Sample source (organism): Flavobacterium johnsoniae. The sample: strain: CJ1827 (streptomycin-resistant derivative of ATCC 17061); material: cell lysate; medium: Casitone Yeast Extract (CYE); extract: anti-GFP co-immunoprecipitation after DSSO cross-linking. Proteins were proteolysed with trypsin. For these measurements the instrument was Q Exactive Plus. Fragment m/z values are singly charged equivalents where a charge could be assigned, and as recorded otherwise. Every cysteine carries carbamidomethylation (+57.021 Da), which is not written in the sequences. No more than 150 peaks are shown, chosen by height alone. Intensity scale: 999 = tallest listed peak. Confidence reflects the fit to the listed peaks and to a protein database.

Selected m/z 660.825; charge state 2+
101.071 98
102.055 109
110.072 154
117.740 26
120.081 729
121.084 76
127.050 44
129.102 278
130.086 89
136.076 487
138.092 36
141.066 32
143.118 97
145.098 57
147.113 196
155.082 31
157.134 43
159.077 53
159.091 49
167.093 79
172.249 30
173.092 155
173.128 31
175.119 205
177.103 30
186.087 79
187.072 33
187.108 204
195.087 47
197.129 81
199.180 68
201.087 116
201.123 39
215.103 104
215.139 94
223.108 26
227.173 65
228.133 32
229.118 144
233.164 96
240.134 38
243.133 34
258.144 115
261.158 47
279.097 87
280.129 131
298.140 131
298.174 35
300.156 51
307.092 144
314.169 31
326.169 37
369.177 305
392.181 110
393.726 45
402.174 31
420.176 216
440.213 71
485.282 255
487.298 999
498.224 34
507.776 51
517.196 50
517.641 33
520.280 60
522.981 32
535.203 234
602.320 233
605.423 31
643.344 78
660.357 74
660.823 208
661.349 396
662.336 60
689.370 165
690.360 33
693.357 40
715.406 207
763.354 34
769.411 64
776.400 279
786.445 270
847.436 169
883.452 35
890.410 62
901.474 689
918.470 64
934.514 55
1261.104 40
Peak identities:
136.076	Y immonium
159.077	int DA-CO
175.119	y(1)
187.072	int DA
201.123	int ID-CO
229.118	int ID
279.097	a(2)
300.156	int IDA
307.092	b(2)
326.169	int LDP
392.181	a(3)
393.726	y(7)^2+
420.176	b(3)
487.298	y(4)
507.776	y(9)^2+
517.196	b(4)-H2O
535.203	b(4)
602.320	y(5)
660.823	parent^2+
715.406	y(6)
769.411	y(7)-NH3
786.445	y(7)
901.474	y(8)
Potential peptides:
  (fo)-DYIDALDPSKR, fairly confident, 85%
Modified residues: formylation on the N-terminus
Cleavages seen: 7 of 10
Protein: Carboxyl-terminal processing protease (SAMN05444388_101511, A0A1M5GQG6)
Protein positions: 75-85
Species: Flavobacterium johnsoniae
Order not fixed by the main ion series: D1-Y2, P8-K10